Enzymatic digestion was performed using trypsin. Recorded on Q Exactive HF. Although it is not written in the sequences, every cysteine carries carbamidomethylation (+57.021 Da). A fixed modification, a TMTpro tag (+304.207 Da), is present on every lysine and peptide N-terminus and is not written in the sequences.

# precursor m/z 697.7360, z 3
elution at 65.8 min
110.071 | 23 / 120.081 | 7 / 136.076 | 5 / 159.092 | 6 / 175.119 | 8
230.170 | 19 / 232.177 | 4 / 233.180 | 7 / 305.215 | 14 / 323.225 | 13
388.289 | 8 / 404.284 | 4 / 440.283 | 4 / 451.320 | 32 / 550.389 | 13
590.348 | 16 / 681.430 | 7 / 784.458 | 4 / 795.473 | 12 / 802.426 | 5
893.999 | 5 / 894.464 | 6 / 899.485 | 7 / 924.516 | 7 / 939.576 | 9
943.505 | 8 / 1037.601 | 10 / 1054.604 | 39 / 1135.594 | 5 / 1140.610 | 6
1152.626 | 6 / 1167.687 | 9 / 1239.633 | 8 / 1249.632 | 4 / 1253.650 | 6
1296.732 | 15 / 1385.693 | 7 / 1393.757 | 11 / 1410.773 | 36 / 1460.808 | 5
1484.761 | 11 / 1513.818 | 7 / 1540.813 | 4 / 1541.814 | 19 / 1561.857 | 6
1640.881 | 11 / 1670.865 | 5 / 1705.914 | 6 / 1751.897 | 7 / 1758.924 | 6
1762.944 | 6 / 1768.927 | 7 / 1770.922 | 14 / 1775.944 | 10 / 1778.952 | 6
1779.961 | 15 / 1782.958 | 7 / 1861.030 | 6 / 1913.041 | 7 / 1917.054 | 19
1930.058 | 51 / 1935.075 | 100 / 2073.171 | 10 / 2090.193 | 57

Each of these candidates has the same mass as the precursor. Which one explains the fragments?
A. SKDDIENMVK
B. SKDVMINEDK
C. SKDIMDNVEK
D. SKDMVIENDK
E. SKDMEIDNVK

The answer is A. Totals of matched b and y ions: 14 for A, 4 for B, 4 for C, 4 for D and 6 for E.

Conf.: 99%
Assignments: cleaved tag 305.22, y1 451.32, y2 550.39, y3 681.43, y4 795.47, y5 924.52, b3 939.58, y6 1037.60, b4 1054.60, y7-NH3 1135.59, y7 1152.63, b5 1167.69, y8-H2O 1249.63, b6 1296.73, b7-NH3 1393.76, b7 1410.77, a8 1513.82, b8 1541.81, b9 1640.88